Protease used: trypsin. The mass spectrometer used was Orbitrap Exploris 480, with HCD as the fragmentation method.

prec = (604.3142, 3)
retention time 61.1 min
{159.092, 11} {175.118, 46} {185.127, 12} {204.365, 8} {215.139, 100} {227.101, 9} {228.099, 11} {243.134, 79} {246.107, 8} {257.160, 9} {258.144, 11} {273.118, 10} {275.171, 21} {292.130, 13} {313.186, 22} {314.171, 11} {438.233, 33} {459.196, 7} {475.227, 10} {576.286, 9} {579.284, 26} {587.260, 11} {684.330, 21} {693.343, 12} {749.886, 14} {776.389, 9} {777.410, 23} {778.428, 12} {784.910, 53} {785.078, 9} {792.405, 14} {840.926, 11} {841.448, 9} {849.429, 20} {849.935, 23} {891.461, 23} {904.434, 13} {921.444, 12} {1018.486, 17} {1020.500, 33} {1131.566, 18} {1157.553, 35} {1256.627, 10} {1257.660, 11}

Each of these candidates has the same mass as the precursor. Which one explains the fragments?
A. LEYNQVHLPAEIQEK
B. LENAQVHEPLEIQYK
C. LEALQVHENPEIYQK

The answer is C. Compare the matched b and y ions: 3 for A, 8 for B and 13 for C.

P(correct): 99%
Labelled peaks: 215.139 = a2, 243.134 = b2, 784.910 = y13²⁺, 1157.553 = y9, 1020.500 = y8, 438.233 = y3, 579.284 = y9²⁺, 849.935 = y14²⁺ 13C, 777.410 = y6, 891.461 = y7, 313.186 = int ALQ, 684.330 = y11-NH3²⁺, 275.171 = y2, 849.429 = y14²⁺, 1131.566 = b10, 292.130 = int YQ, 185.127 = int AL, 258.144 = y2-NH3, 840.926 = y14-NH3²⁺, 314.171 = b3, 1256.627 = y10, 227.101 = int PE, 257.160 = y2-H2O, 776.389 = y13-NH3²⁺